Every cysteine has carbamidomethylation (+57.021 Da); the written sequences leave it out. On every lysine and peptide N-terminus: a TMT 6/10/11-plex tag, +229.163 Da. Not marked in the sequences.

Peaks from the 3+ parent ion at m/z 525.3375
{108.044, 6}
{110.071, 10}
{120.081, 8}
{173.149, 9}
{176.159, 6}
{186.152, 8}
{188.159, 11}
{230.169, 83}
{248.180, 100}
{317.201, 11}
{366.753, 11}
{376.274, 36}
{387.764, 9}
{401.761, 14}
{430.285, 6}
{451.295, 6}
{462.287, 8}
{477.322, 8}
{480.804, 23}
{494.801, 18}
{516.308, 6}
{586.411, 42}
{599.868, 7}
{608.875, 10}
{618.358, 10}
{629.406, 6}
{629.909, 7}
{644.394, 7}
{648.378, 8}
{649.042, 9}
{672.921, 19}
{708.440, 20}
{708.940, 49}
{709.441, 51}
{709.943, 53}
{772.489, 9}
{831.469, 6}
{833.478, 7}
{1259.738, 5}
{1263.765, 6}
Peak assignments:
- whole tag, 230.169
- y3, 586.411
- y1, 376.274
- b5++, 494.801
- b4++, 401.761
- b1, 317.201
- y4, 772.489
- b7++, 599.868
- y7++ 13C, 629.909
- y7++, 629.406
Suggested sequence: SAGKWPLK
Confidence: 99%
Chemical formula: C66[13C]12H127N14[15N]3O16; Calculated monoisotopic mass: 1572.9960 Da; Error: -3.4 ppm; Bonds covered: 4 of 7; Species: Mus musculus; Stretches of unproven order: A2-K4, P6-L7

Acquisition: The sample was sourced from Mus musculus. Experimental condition: material: CD4+ T cell blasts; extract: streptavidin affinity purification; mixed: p110δ-AviTag vs control pull-down, unstimulated vs TCR-stimulated. Peptides were produced with trypsin as the protease. Instrument: Q Exactive Plus; fragmentation: HCD.